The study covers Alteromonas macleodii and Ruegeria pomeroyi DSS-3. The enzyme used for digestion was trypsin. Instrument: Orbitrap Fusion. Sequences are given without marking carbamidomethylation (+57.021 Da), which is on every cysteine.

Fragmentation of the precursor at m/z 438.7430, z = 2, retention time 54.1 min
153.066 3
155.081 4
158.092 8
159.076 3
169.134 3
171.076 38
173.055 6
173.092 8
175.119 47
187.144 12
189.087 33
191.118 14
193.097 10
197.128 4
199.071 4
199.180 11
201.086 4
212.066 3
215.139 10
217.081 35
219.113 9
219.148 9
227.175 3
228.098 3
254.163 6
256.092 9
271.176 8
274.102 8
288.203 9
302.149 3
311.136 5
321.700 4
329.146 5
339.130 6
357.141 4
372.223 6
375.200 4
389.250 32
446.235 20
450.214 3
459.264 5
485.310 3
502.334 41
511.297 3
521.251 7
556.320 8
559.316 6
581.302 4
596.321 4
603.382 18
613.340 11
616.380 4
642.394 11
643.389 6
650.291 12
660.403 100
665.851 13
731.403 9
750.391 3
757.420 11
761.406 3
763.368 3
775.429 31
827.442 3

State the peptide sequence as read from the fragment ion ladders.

The precursor ion at m/z 438.7430 carries charge 2+, so its neutral mass is 875.471 Da.

In the y series, reading runs from the C-terminus and begins at water plus a proton (19.018):
y1 175.119: +156.101 = R
y2 288.203: +113.084 = L/I
y3 389.250: +101.047 = T
y4 502.334: +113.084 = L/I
y5 603.382: +101.048 = T
y6 660.403: +57.021 = G
y7 775.429: +115.026 = D
Whole peptide (MH+) minus the last y ion: 101.05 = T

b series, read from the N-terminus, beginning at a proton (1.007):
b2 217.081: +216.074 = a gap that could be D + T, or E + S
b3 274.102: +57.021 = G

Record: peptide TDGTLTLR, matched; mass 875.471 Da, calculated. The masses do not tell L from I, so that choice is not read from the ladders.

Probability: 99%
Annotation:
* 660.403 = y6
* 175.119 = y1
* 502.334 = y4
* 217.081 = b2
* 189.087 = a2
* 389.250 = y3
* 775.429 = y7
* 603.382 = y5
* 187.144 = int. TL-CO
* 757.420 = y7-H2O
* 642.394 = y6-H2O
* 215.139 = int. TL
* 288.203 = y2
* 256.092 = b3-H2O
* 274.102 = b3
* 271.176 = y2-NH3
* 158.092 = y1-NH3
* 372.223 = y3-NH3
* 173.055 = int. DG
* 197.128 = int. TL-H2O
* 321.700 = y6-H2O(2+)
* 357.141 = b4-H2O
* 199.071 = b2-H2O
* 485.310 = y4-NH3
* 159.076 = int. GT
Probably co-isolated: FATIAAER (2+, m/z 439.74): b2 219.113, y3 375.200, y4 446.235, y5 559.316, y7 731.403